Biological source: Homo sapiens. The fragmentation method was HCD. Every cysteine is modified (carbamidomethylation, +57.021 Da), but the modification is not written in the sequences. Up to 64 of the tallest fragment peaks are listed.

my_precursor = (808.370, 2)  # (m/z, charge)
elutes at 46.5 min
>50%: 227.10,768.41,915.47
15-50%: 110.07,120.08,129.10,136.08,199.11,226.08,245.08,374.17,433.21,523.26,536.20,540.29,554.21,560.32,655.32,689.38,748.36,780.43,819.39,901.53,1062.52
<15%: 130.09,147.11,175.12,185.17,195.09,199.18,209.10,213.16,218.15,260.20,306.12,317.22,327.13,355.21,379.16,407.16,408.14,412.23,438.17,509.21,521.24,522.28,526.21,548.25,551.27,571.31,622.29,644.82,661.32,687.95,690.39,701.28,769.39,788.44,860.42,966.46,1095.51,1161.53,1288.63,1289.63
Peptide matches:
* [-17.0265]-QDTPEFFIDQGHAK	99%
Mods: cyclisation to pyroglutamate on the N-terminus; Chemical formula: C73H102N18O24; Protein match: BPI fold-containing family B member 1 (BPIFB1, Q8TDL5); Location: 343-356; Organism: Homo sapiens; Neutral mass: 1614.725 Da; Residues whose order the peaks leave open: Q1-T3, P4-E5
Fragment ions:
* 147.11 = y1+
* 218.15 = y2+
* 355.21 = y3+
* 412.23 = y4+
* 540.29 = y5+
* 655.32 = y6+
* 768.41 = y7+
* 915.47 = y8+
* 1062.52 = y9+
* 1288.63 = y11+
* 644.82 = y11++
* 554.21 = b5+
* 701.28 = b6+
* 129.10 = y1-H2O+
* 130.09 = y1-NH3+
* 523.26 = y5-NH3+
* 407.16 = b4-H2O+
* 408.14 = b4-NH3+
* 536.20 = b5-H2O+
* 526.21 = a5+
* 374.17 = PEF internal
* 521.24 = PEFF internal
* 110.07 = immonium H
* 120.08 = immonium F
* 1289.63 = y11+ M+1